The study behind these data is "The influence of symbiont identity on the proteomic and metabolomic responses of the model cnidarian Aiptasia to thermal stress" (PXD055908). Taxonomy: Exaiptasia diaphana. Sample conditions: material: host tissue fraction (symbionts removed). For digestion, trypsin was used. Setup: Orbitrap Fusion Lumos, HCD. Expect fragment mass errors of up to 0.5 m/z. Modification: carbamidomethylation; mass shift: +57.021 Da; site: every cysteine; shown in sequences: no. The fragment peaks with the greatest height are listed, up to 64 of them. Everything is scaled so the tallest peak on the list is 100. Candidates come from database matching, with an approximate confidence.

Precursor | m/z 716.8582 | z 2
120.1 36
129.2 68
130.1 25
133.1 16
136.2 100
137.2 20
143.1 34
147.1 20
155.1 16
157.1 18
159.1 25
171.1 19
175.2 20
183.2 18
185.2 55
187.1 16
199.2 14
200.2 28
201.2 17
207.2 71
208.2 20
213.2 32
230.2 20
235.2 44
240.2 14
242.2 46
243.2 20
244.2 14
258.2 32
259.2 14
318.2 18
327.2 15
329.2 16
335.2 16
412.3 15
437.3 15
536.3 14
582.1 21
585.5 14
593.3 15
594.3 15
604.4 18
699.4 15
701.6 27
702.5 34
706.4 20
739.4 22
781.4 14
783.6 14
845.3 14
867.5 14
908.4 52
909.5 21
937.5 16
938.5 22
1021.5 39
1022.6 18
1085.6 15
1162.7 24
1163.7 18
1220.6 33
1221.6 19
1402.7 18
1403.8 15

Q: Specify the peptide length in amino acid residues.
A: Residues: 12.

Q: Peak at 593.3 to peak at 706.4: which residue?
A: With a residue mass of 113.1, leucine or isoleucine (L/I) matches the gap of 113.1.

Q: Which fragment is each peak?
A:
157.1: y_1-18
175.2: y_1
185.2: a_2
213.2: b_2
318.2: y_2-17
335.2: y_2
412.3: b_4
593.3: y_4
699.4: a_7
706.4: y_5
908.4: y_7
909.5: y_7 13C
1021.5: y_8
1022.6: y_8 13C
1220.6: y_10
1221.6: y_10 13C

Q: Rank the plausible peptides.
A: LVAQLSDLEECR
ID confidence: 99%
Other candidates: nothing close

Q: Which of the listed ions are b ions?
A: b2 and b4.

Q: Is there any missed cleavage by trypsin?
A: Missed sites: 0.

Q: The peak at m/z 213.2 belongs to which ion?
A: m/z: 213.2 | Ion: b_2 | Description: the first 2 residues (LV), charge 1+